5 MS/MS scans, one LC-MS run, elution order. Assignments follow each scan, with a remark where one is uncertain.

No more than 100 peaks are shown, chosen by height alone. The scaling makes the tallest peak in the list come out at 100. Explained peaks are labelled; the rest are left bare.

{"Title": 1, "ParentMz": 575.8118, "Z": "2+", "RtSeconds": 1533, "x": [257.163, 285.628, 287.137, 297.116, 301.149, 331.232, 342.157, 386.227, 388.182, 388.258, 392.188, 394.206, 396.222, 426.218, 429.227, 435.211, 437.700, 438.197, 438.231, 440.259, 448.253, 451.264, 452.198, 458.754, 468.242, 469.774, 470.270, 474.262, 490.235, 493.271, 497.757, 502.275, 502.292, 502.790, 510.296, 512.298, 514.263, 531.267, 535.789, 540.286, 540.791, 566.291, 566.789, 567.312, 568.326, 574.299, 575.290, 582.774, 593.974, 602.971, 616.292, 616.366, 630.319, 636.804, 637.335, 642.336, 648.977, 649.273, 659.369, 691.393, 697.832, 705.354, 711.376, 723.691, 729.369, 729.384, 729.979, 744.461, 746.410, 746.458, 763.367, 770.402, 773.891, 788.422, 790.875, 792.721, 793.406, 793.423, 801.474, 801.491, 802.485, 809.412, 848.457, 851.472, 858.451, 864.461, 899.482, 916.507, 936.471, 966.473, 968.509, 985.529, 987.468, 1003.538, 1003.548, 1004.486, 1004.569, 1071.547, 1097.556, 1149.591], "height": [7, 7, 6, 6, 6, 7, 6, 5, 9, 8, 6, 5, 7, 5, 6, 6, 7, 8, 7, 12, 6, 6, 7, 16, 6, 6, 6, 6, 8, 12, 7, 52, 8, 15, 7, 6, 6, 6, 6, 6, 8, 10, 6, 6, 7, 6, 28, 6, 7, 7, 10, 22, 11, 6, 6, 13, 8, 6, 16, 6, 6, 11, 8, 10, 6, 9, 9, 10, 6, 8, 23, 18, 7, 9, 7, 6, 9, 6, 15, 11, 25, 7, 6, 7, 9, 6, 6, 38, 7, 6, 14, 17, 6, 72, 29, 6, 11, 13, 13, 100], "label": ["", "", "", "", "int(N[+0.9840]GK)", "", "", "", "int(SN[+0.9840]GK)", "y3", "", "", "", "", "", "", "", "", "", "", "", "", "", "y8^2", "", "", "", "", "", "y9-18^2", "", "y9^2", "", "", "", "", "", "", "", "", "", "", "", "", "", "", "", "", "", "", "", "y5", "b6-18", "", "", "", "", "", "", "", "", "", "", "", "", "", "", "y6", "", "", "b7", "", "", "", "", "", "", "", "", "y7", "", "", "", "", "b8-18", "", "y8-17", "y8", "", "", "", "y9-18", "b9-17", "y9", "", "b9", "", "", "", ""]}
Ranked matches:
* FSN[+0.9840]GKIDLQK - 0.99
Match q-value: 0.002

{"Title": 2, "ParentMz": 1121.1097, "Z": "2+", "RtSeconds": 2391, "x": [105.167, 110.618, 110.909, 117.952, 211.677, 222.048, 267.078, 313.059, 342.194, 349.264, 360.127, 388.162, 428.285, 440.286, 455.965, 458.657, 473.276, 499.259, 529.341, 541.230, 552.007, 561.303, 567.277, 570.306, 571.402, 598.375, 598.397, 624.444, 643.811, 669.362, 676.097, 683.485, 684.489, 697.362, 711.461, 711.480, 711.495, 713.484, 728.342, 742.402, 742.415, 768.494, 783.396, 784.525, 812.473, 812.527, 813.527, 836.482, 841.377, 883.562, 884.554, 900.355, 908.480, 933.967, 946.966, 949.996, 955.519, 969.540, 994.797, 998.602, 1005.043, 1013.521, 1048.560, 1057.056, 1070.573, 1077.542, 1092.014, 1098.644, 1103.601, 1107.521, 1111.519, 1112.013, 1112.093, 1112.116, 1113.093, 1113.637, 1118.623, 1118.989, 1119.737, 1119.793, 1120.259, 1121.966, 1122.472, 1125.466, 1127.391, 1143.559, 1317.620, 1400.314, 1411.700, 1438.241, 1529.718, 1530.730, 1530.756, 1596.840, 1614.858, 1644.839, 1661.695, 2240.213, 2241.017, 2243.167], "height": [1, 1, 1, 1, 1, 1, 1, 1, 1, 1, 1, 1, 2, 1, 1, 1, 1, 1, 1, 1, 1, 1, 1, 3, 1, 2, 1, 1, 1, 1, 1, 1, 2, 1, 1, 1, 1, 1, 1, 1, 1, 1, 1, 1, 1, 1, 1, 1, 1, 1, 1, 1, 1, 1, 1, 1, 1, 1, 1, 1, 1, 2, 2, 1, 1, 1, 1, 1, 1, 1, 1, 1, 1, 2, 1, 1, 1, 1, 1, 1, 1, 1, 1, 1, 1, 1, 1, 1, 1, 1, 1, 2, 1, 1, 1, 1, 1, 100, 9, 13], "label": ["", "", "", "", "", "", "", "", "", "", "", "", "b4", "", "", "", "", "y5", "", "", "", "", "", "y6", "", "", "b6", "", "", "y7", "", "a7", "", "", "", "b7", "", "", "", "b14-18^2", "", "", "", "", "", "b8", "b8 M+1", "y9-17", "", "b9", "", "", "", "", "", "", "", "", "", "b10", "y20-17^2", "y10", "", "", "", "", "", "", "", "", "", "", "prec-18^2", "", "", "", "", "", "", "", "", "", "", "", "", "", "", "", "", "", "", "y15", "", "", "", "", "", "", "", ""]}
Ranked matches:
* SKVLGLITAN[+0.9840]TEC[+57.0215]IAVAGTHGK - 0.55
* SKVLGLITANTEC[+57.0215]IAVAGTHGK isolated at M+1 - 0.35
A deamidated peptide is hard to tell from a heavier isotope of the unmodified one.

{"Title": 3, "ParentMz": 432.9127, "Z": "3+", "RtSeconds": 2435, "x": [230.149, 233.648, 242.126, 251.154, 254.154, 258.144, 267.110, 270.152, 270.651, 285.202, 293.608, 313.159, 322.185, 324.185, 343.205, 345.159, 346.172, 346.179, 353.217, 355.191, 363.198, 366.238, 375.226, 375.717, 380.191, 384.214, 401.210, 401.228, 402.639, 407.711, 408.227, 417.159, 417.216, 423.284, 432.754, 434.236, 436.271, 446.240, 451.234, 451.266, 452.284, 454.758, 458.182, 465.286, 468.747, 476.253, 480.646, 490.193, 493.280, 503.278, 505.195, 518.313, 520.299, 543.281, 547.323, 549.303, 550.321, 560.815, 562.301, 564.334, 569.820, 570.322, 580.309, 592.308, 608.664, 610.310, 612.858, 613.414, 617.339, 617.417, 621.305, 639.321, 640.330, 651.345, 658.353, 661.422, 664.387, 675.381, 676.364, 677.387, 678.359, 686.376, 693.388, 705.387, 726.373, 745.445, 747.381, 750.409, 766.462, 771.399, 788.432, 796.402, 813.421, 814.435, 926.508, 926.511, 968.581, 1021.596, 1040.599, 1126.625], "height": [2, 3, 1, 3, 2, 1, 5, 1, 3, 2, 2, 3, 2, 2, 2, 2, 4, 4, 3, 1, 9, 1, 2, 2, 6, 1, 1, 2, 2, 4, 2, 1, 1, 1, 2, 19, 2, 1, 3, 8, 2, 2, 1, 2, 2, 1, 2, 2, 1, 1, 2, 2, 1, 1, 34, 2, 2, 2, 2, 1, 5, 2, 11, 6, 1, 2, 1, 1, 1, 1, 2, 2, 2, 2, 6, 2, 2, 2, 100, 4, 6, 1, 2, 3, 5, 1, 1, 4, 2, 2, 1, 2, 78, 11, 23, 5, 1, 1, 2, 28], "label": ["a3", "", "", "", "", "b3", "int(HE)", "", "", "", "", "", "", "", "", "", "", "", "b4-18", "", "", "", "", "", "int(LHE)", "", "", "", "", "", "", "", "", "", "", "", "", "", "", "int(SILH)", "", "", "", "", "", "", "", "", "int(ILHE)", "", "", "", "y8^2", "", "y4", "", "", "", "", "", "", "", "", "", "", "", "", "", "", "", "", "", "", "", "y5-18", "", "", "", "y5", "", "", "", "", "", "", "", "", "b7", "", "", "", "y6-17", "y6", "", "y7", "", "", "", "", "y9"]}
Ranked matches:
* AVSILHEK[+27.9949]FPK - 0.60
* AVSILHEKFPK[+27.9949] - 0.30
These differ only in where the modification sits.

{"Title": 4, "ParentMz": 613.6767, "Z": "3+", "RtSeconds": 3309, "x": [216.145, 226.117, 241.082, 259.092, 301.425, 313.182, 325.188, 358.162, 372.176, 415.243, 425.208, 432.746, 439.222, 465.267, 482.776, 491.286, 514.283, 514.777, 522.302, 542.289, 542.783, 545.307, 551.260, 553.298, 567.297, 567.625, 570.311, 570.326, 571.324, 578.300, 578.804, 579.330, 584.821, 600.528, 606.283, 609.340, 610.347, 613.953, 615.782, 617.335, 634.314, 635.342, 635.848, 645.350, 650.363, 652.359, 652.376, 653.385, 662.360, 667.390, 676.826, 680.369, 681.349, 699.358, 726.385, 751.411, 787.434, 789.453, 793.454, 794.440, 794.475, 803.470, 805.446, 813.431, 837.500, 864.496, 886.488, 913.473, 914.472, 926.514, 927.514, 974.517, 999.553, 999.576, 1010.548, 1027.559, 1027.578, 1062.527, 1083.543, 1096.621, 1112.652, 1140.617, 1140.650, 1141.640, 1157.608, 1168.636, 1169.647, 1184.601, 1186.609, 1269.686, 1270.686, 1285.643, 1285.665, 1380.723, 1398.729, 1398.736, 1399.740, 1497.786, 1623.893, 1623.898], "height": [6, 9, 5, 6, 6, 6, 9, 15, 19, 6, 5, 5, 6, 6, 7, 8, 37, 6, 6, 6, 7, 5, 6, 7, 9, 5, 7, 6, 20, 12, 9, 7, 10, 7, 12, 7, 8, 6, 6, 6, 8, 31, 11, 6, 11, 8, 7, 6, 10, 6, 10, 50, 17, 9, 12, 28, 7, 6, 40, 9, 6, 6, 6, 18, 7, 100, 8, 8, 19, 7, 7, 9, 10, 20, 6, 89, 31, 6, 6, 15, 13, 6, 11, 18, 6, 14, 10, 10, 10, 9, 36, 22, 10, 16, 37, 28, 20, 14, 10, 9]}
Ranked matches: unknown

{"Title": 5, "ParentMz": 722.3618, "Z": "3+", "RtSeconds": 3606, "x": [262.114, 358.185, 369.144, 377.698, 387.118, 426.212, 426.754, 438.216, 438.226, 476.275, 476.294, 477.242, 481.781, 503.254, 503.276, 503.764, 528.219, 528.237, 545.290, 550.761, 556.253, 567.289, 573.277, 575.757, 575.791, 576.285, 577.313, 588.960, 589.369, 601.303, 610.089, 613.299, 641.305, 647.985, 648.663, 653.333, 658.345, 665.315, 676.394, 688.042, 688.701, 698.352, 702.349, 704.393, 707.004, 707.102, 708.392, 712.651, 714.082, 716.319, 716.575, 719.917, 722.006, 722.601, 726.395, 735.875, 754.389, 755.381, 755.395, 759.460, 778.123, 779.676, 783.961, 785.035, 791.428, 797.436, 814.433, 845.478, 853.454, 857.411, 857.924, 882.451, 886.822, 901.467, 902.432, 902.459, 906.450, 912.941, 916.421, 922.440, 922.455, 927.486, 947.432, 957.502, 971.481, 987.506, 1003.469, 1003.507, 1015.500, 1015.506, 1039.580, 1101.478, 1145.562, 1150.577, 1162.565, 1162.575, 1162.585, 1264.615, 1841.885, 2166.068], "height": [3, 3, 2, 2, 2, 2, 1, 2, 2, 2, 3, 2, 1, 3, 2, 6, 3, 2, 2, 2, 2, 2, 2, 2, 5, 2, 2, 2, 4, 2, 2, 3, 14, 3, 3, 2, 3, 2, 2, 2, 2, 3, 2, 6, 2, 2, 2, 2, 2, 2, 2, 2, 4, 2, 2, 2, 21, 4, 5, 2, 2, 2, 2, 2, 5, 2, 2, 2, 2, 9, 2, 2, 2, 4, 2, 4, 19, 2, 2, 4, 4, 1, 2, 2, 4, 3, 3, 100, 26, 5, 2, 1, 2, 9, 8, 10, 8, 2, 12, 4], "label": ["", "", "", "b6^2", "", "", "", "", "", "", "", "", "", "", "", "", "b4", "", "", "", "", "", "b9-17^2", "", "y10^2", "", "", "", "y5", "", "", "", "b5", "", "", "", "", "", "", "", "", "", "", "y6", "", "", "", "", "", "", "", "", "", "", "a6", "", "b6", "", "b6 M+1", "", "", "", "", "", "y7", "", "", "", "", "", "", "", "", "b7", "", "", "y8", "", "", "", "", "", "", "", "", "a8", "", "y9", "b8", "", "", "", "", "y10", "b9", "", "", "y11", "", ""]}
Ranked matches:
* NEHFLIFNFPN[+0.9840]SDISLTR - 0.99
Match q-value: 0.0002

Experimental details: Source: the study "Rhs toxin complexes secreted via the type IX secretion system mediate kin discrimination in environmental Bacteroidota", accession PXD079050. The biological source of the sample is Chryseobacterium nematophagum. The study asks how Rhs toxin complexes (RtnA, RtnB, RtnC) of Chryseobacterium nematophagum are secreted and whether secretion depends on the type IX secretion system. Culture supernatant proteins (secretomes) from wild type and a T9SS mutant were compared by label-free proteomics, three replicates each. Sample details: material: culture supernatant (secreted proteins); time: overnight culture; extract: TCA precipitation. Digestion: trypsin. The experiment used timsTOF HT as its mass spectrometer.